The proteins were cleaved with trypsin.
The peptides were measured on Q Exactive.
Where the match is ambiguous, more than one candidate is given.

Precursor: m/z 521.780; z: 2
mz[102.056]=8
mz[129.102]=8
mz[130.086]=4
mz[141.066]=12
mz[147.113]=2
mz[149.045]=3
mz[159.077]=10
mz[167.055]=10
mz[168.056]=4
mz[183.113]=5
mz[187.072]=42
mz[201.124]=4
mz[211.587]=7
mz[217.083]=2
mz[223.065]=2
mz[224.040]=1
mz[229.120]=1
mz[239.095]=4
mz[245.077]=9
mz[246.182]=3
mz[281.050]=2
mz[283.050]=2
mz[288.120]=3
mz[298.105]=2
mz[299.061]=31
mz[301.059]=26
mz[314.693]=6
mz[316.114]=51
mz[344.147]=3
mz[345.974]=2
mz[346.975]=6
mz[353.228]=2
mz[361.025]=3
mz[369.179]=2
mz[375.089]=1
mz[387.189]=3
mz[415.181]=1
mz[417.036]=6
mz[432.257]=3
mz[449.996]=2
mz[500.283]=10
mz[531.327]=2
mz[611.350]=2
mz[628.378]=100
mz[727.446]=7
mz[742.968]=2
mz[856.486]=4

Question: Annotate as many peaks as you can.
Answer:
147.113  y1
432.257  y3
531.327  y4
628.378  y5
314.693  y5^2
727.446  y6
856.486  y7
187.072  b2
316.114  b3
415.181  b4
129.102  y1-18
130.086  y1-17
611.350  y5-17
298.105  b3-18
159.077  a2
288.120  a3
387.189  a4
201.124  internal-EV-28
217.083  internal-DE-28
229.120  internal-EV
245.077  internal-DE
344.147  internal-DEV
353.228  internal-PVR
102.056  imm(E)

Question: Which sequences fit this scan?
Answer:
1) ADEVPVREK, probability 99%

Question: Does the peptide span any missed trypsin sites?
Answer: The sequence shows 1: after R7.

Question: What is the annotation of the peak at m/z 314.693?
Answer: The m/z 314.693 peak is y5^2, meaning the last 5 residues (PVREK), charge 2+.